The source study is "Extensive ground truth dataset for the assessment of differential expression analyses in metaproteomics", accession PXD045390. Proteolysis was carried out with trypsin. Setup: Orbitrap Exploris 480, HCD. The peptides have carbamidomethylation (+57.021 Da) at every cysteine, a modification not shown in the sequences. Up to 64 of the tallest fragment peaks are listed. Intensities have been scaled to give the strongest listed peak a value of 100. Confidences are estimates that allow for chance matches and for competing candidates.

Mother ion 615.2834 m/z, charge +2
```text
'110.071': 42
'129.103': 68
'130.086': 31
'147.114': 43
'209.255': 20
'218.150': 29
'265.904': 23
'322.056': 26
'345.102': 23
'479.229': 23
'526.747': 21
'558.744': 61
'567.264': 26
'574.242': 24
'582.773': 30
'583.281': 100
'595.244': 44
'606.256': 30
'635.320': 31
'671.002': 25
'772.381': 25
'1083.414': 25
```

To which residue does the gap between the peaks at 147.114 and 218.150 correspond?
It works out to 71.036, which fits alanine (A) (residue mass 71.037).

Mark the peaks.
147.114 (y1), 218.150 (y2), 479.229 (y4), 635.320 (y6), 772.381 (y7), 558.744 (y11^2), 595.244 (b6), 129.103 (y1-H2O), 130.086 (y1-NH3), 526.747 (y11-CH4SO^2), 583.281 (prec-CH4SO^2), 345.102 (int GDGD), 110.071 (imm. H)

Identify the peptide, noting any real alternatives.
1. IGDGDHGVNM[+15.9949]AK (confident, 99%)

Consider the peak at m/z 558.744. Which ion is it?
mz=558.744; ion=y11^2; description=the last 11 residues (GDGDHGVNMAK), charge 2+